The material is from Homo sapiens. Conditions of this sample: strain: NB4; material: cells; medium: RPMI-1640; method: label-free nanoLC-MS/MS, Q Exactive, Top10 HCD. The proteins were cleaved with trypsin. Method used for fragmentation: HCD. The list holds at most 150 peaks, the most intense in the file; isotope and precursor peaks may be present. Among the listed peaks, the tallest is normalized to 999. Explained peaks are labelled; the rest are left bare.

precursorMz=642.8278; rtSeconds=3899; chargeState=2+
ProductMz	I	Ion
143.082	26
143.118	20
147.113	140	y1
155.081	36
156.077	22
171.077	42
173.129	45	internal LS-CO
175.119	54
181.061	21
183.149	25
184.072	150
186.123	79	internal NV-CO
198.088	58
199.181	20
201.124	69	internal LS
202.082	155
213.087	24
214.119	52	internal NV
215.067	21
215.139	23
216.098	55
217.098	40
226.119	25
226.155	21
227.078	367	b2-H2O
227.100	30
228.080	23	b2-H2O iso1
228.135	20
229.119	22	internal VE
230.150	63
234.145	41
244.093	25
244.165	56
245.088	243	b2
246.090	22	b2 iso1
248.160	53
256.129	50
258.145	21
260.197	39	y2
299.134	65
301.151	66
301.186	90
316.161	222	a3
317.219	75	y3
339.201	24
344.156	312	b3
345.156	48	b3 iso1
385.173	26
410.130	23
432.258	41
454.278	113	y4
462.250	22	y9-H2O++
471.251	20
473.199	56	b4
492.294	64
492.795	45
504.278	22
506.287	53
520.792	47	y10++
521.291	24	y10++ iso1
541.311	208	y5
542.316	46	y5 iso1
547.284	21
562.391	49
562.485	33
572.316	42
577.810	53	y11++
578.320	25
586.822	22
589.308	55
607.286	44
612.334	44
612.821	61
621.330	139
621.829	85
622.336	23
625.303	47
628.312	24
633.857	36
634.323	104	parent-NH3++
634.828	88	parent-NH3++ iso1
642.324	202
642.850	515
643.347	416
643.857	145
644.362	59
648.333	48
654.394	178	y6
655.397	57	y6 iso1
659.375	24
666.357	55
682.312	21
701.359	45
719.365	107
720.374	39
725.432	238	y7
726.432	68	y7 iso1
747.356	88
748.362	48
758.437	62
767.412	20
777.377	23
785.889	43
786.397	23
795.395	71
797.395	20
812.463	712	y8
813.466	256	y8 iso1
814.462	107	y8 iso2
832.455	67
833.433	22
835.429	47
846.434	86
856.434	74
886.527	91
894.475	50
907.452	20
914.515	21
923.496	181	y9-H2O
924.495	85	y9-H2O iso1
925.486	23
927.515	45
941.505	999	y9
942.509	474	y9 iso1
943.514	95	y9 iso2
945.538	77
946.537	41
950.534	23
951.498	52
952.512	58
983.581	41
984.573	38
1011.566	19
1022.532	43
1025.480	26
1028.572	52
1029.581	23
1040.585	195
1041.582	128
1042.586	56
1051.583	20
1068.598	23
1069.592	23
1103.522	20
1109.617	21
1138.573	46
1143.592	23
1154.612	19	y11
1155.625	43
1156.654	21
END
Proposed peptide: (carb)-SNVESALSHGLK
ID confidence: 99%
Elemental formula: C53H89N17O20 | Calculated mass: 1283.6470 Da | Precursor error: -4.6 ppm | Intensity explained: 49% | Cleavages seen: 11 of 11 | Species: Homo sapiens | Order not fixed by the main ion series: none